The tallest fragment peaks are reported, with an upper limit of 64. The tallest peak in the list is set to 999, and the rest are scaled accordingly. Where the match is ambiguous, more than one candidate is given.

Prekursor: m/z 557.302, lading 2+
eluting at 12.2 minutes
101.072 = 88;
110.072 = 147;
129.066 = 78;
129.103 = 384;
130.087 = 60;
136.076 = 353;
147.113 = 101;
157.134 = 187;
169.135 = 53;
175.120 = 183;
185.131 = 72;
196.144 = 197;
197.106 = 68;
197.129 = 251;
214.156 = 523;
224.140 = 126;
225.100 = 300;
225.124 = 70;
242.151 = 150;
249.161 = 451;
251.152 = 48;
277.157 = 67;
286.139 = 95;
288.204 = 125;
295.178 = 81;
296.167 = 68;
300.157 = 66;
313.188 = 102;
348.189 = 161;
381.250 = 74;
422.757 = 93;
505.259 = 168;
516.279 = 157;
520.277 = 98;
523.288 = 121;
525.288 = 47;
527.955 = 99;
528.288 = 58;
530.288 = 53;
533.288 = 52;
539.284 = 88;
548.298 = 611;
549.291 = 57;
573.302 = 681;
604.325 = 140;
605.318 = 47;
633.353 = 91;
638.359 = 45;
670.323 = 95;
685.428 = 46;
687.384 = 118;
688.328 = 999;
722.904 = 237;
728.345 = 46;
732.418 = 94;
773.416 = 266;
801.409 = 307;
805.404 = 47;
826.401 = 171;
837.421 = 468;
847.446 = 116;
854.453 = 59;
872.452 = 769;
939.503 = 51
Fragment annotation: 147.11: y1, 348.19: y4, 516.28: y6, 573.30: y7, 688.33: y8, 801.41: y9, 872.45: y10, 242.15: b2, 313.19: b3, 129.10: y1-H2O, 130.09: y1-NH3, 670.32: y8-H2O, 224.14: b2-H2O, 225.12: b2-NH3, 295.18: b3-H2O, 523.29: b5-H2O, 101.07: a1, 214.16: a2, 548.30: prec-H2O 2+, 129.07: int(AG), 157.13: int(IA-CO), 185.13: int(IA), 286.14: int(IDG), 300.16: int(AID)
Top hit: QIAIDGPAGSGK, 99%
Share of listed intensity explained: 54%
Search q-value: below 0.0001
Source protein: Cytidylate kinase (cmk, A0A8S0WPN0)
Order taken from the database: Q1-I2, P7-A8, G9-G11
Likely also present: SHAVDLAKDKVAMQR [z=3] - 175.12: y1, 225.10: b2, 505.26: y4, 604.33: y5, 732.42: y6, 847.45: y7

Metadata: The sample analysed here came from Acididesulfobacillus acetoxydans. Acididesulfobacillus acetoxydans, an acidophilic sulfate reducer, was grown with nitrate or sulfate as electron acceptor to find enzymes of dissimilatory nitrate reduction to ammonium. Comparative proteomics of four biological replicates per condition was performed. Sample details: strain: DSM 29876; material: cells; medium: anoxic basal medium with glycerol and yeast extract; time: mid-exponential phase; treatment: nitrate as electron acceptor (20 mM nitrate). Digestion: trypsin. Spectra were acquired by HCD fragmentation; the instrument was Orbitrap Exploris 480.